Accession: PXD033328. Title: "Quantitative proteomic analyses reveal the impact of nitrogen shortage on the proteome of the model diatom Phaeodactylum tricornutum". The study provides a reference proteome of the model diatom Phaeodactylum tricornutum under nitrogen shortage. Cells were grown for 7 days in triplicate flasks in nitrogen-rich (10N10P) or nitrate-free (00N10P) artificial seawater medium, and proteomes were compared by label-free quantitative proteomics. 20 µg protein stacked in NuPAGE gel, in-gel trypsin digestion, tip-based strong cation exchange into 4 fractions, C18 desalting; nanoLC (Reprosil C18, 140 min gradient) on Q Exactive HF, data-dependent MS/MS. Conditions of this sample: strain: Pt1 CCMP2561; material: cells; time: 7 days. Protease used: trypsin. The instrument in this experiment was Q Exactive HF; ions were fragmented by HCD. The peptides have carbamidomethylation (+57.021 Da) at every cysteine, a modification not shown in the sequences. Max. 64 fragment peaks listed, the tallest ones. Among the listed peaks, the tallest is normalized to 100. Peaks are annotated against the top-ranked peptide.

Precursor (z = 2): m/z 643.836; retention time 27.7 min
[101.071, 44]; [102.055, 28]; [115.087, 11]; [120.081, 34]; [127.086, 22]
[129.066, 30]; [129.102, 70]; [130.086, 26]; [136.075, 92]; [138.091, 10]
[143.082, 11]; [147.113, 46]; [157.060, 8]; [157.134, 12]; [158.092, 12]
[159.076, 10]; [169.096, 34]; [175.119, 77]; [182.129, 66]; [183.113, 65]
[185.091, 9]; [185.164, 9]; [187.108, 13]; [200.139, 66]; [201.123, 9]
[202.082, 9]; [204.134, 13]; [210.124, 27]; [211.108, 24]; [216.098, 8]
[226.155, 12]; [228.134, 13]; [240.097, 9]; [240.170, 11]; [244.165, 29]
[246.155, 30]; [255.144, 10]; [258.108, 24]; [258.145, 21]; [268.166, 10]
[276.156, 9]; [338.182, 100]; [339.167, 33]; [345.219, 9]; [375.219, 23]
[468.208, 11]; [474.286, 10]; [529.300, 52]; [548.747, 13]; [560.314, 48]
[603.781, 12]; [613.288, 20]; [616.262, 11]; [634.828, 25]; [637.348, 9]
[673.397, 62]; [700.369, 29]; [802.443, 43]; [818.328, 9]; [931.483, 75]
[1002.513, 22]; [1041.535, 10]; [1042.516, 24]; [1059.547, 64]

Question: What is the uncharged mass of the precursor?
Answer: Take the m/z, subtract 1.00728, multiply what remains by 2, and you get 1285.657 Da.

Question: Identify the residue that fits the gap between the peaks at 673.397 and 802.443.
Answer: Gap 129.046: glutamate (E), residue mass 129.043.

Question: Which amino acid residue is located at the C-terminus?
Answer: R = arginine.

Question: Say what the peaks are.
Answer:
* 175.119 = y1
* 246.155 = y2
* 345.219 = y3
* 560.314 = y5
* 673.397 = y6
* 802.443 = y7
* 931.483 = y8
* 1059.547 = y9
* 228.134 = b2
* 1041.535 = b9
* 158.092 = y1-NH3
* 1042.516 = y9-NH3
* 210.124 = b2-H2O
* 211.108 = b2-NH3
* 338.182 = b3-H2O
* 339.167 = b3-NH3
* 468.208 = b4-NH3
* 101.071 = a1
* 200.139 = a2
* 634.828 = p-H2O++
* 183.113 = internal LS-H2O
* 201.123 = internal LS
* 216.098 = internal SQ
* 240.097 = internal QE-H2O
* 258.108 = internal QE
* 102.055 = immonium E

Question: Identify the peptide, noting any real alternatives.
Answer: QVQEELSQVAR
Assignment confidence: firm

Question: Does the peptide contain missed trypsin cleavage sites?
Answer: There are none.

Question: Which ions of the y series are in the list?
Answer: y1, y2, y3, y5, y6, y7, y8 and y9.